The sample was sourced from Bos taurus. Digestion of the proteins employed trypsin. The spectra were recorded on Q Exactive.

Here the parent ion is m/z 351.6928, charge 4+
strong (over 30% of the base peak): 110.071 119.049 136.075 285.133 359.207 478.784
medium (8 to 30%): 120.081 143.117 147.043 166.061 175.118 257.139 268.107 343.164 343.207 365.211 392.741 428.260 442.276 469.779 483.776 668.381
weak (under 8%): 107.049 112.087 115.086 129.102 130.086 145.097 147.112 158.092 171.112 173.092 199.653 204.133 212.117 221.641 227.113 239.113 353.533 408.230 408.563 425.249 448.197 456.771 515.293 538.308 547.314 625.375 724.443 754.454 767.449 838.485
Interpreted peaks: y1 (175.118), y4 (442.276), y4^2+ (221.641), y6^2+ (343.207), y7^2+ (392.741), y8^2+ (428.260), y9^2+ (478.784), y10^2+ (547.314), y10^3+ (365.211), b3 (448.197), y1-NH3 (158.092), y4-NH3 (425.249), y6-NH3 (668.381), y7-NH3 (767.449), y8-NH3 (838.485), y9-H2O^2+ (469.779), y10-H2O^2+ (538.308), int. AV-CO (143.117), int. TA-CO (145.097), int. AV (171.112), int. TA (173.092), int. HT (239.113), int. FH-CO (257.139), int. FH (285.133), Imm-H (110.071), Imm-R-NH3 (112.087), Imm-F (120.081), Imm-Y (136.075)
Peptide call: YFHTAVSRPGLR (99%)
PTMs: none
Explained intensity: 71%
Bond coverage: 7 of 11
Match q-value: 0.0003
Precursor neutral mass: 1402.742 Da